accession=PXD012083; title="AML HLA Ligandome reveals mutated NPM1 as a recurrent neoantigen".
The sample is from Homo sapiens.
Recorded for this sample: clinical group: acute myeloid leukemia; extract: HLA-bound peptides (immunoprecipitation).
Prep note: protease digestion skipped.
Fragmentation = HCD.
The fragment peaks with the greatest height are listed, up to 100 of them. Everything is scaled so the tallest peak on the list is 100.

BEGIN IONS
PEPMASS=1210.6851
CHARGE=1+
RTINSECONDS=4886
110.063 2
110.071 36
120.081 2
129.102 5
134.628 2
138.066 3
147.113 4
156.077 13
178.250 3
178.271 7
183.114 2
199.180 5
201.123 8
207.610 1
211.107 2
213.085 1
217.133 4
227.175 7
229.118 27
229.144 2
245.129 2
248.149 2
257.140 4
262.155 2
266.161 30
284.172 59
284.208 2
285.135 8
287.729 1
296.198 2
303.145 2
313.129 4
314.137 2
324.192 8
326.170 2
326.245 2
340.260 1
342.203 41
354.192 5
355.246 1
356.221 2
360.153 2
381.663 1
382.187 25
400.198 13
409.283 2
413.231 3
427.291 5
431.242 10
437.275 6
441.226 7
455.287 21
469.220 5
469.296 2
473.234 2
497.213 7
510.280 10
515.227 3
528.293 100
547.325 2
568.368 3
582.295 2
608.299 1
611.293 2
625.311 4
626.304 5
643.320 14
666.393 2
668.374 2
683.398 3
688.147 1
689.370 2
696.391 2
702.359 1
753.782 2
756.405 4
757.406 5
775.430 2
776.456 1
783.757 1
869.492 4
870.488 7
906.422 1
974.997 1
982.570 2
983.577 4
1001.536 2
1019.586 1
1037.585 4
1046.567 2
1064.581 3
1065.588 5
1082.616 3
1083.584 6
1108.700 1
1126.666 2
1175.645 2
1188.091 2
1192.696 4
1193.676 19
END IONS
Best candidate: EVILIDPFHK
Assignment confidence: 99%
Modified residues: none
Error: +1.7 ppm
Intensity explained: 69%
Bonds covered: 8 of 9
Neutral mass: 1209.678 Da
Order not shown by the fragments: E1-V2
Interpreted peaks: 528.293 -> y4; 284.172 -> y2; 342.203 -> b3; 110.071 -> Imm-H; 266.161 -> y2-H2O; 229.118 -> b2; 382.187 -> int. PFH; 455.287 -> b4; 643.320 -> y5; 431.242 -> y3; 510.280 -> y4-H2O; 285.135 -> int. FH; 201.123 -> a2; 497.213 -> int. DPFH; 227.175 -> int. IL; 199.180 -> int. IL-CO; 129.102 -> y1-H2O; 427.291 -> a4; 147.113 -> y1; 756.405 -> y6; 869.492 -> y7; 625.311 -> y5-H2O; 217.133 -> int. PF-CO; 257.140 -> int. FH-CO; 568.368 -> b5; 1064.581 -> b9; 683.398 -> b6; 413.231 -> y3-H2O; 245.129 -> int. PF; 326.245 -> int. VIL; 326.170 -> int. IDP; 120.081 -> Imm-F; 982.570 -> y8; 1046.567 -> b9-H2O; 360.153 -> int. DPF; 340.260 -> int. ILI; 213.085 -> int. DP